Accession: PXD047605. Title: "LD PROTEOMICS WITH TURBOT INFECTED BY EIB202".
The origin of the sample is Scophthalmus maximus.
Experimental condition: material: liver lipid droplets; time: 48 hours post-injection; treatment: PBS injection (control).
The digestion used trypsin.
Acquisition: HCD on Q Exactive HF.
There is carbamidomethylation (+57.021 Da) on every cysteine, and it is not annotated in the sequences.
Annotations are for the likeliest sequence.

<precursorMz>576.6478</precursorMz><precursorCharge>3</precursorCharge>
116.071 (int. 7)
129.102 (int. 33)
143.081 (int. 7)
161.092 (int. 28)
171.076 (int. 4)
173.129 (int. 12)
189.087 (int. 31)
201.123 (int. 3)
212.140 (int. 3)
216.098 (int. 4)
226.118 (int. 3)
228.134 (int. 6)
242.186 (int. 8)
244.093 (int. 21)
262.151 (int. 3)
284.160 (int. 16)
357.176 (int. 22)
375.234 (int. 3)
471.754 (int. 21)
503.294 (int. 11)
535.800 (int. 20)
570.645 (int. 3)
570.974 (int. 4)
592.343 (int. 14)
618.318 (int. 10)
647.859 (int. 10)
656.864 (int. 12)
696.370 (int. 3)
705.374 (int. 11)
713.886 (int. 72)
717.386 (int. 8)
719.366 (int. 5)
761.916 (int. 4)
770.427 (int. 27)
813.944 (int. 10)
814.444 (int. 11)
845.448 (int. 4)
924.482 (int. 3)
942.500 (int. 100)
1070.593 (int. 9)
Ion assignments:
262.151 → y2 +SR
375.234 → y3 +L
503.294 → y4 +Q
618.318 → y5 +D
717.386 → y6 +V
845.448 → y7 +Q
942.500 → y8 +P
471.754 → y8^2
1070.593 → y9 +K
535.800 → y9^2
592.343 → y10^2 +L
656.864 → y11^2 +E
713.886 → y12^2 +N
770.427 → y13^2 +I
813.944 → y14^2 +S
189.087 → b2 +TS
924.482 → y8-18
647.859 → y11-18^2
705.374 → y12-17^2
761.916 → y13-17^2
171.076 → b2-18
284.160 → b3-18
161.092 → a2
570.645 → precursor-18^3
570.974 → precursor-17^3
173.129 → int SI-28
201.123 → int SI
216.098 → int NE-28
226.118 → int PQ
228.134 → int IN
242.186 → int LK
244.093 → int NE
357.176 → int INE
814.444 → y14^2 M+1
What it could be:
- TSINELKPQVDQLSR: 99%
Modifications: none
Calculated monoisotopic mass: 1726.9214 Da
Share of listed intensity explained: 90%
Bonds covered: 13 of 14
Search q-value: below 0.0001